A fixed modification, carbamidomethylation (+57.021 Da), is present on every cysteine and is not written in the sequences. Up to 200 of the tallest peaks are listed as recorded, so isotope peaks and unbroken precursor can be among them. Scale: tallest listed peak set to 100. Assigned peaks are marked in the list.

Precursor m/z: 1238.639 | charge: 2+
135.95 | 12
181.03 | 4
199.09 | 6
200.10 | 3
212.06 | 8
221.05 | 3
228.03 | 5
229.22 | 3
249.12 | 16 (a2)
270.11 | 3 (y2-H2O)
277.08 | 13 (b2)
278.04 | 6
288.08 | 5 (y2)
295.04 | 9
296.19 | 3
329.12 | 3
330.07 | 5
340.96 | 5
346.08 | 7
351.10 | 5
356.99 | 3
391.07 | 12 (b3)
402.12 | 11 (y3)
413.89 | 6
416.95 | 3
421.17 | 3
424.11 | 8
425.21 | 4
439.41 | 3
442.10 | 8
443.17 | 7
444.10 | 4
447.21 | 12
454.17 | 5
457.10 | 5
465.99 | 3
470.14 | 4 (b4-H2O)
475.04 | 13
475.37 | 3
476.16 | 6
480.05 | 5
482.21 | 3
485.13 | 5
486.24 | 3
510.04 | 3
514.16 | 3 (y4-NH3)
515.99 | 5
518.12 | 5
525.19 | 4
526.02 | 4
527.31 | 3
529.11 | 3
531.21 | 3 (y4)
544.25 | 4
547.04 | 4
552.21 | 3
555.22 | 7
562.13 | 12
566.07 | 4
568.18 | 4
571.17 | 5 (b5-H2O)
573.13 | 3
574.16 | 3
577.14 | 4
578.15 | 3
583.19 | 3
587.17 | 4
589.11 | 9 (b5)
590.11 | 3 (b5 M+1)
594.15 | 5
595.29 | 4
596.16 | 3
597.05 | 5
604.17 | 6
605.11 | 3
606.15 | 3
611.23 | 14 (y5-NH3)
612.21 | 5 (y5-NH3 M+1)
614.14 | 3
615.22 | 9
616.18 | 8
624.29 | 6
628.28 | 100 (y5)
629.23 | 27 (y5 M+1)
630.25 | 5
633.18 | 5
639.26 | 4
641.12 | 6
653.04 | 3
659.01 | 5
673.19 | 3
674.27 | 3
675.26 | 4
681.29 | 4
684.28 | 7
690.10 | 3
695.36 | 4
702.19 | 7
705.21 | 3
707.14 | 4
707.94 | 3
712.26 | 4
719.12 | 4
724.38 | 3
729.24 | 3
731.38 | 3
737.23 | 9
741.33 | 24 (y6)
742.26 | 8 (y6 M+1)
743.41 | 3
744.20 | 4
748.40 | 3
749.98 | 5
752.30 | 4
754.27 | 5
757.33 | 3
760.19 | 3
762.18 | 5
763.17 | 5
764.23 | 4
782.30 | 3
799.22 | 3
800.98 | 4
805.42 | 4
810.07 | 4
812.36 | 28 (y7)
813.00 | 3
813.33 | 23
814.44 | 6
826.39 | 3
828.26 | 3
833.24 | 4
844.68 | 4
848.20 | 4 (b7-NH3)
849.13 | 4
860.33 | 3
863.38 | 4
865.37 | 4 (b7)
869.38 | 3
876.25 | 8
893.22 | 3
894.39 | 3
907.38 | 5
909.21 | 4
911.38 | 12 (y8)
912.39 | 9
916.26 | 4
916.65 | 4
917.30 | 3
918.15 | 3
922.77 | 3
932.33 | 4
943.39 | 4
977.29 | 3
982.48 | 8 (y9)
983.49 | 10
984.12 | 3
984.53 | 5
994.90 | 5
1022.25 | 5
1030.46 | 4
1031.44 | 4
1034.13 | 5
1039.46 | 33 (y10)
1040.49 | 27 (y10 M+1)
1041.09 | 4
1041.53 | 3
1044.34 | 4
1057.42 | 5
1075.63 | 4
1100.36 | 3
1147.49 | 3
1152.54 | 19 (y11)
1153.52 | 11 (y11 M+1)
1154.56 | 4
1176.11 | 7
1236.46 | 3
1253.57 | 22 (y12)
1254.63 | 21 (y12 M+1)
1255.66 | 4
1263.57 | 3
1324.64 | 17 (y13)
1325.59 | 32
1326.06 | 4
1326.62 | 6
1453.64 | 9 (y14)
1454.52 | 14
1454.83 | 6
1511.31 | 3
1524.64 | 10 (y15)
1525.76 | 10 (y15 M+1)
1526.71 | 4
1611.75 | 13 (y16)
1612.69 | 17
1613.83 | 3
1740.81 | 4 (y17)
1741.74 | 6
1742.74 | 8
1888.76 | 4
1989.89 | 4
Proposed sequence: YINPTFESAEATLGAVALPENLR - near certain
Modifications: none
Chemical formula: C111H174N28O36
Calculated mass: 2475.2646 Da
Share of listed intensity explained: 39%
Cleavages seen: 19 of 22
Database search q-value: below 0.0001
From protein: Phosphate-binding protein (Tery_3537, Q10YQ0)
Protein's organism: Trichodesmium erythraeum
Residues the ladder does not order: Y1-I2, P4-T5, L22-R23

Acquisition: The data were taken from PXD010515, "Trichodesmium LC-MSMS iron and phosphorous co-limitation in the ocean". The biological source of the sample is Trichodesmium erythraeum IMS101. Proteins extracted, embedded in polyacrylamide tube gel, reduced, alkylated, trypsin digested, peptides extracted; label-free LC-MS/MS on Orbitrap Fusion. Recorded for this sample: strain: IMS101. The peptides result from digestion with trypsin. Acquired on Orbitrap Fusion. Fragment masses are of low resolution, good to about 0.5 m/z.